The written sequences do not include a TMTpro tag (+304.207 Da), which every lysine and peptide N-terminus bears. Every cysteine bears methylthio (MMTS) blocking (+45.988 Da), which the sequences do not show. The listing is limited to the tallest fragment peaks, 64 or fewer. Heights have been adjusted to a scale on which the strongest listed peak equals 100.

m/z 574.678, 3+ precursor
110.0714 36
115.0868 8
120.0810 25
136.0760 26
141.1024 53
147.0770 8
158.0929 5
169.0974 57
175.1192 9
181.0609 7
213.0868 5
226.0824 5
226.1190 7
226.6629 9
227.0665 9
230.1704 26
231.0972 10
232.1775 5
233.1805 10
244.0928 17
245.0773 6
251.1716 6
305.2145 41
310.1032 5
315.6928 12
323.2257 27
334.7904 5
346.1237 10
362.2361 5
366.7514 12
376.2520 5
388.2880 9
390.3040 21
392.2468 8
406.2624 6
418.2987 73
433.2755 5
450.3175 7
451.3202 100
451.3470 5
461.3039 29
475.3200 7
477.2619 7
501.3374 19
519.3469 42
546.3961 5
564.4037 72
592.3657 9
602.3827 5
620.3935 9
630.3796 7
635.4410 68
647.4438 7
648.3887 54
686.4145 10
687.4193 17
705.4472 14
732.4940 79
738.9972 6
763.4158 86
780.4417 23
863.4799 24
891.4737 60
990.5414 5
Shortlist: {"LTEDQVPALK": "99%"}
Mods: only the fixed ones
Chemical formula: C65[13C]14H134N14[15N]4O23
Backbone bonds with an ion: 9 of 9
Precursor neutral mass: 1721.012 Da
Specificity: one end was not made by the enzyme
Residues the ladder does not order: none
Peak identities:
141.1024 → int PA-CO
169.0974 → int PA
213.0868 → int TE-H2O
227.0665 → int ED-H2O
231.0972 → int TE
244.0928 → int DQ
245.0773 → int ED
305.2145 → tag ion
346.1237 → int TED
366.7514 → y4^2+
390.3040 → a1
418.2987 → b1
451.3202 → y1
501.3374 → b2-H2O
519.3469 → b2
546.3961 → y2-H2O
564.4037 → y2
620.3935 → a3
630.3796 → b3-H2O
635.4410 → y3
648.3887 → b3
732.4940 → y4
763.4158 → b4
863.4799 → a5
891.4737 → b5
990.5414 → b6

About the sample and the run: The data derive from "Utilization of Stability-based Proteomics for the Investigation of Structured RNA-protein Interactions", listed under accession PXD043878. The sample analysed here came from Homo sapiens. Sample details: strain: LNCaP; material: nuclear lysate. Enzyme used for proteolysis: trypsin. Peptides were fragmented with HCD and the spectra were recorded on Orbitrap Exploris 480.